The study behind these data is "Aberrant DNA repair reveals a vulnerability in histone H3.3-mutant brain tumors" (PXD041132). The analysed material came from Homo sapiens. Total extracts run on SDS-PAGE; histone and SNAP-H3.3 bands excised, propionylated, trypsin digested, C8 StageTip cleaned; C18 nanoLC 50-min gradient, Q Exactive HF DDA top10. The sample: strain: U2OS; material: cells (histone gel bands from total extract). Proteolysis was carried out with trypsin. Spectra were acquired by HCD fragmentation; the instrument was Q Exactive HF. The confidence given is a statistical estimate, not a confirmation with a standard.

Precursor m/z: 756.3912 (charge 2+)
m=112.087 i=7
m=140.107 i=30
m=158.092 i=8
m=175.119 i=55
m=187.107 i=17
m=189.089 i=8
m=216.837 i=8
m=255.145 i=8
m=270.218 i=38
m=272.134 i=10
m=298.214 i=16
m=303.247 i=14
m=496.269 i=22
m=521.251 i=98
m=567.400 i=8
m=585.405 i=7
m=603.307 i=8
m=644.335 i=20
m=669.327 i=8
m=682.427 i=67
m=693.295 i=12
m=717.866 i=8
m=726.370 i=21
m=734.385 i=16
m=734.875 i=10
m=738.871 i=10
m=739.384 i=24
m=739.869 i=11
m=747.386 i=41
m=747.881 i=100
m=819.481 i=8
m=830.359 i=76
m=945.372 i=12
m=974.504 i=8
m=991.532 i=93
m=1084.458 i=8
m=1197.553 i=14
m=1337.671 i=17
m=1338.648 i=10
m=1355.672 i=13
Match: K[Propionyl]IIRDHGDMTNR, probability 75%; [Propionyl]-KIIRDHGDMTNR, probability 10%
Too few site-determining ions to place the modification firmly.
Species: Homo sapiens
Fragment matches, assuming the first:
ion	m/z
parent-NH3++	747.881
y4	521.251
b8	991.532
y7	830.359
b5	682.427
y1	175.119
parent-H2O++	747.386
a2	270.218
b8++	496.269
b11	1337.671
b2	298.214
y10-NH3	1197.553
y8	945.372
y6	693.295
y2-NH3	272.134
b4	567.400
b8-NH3	974.504
y9-NH3	1084.458
b11++	669.327
b6	819.481
y1-NH3	158.092
b10-H2O++	603.307
imm R-NH3	112.087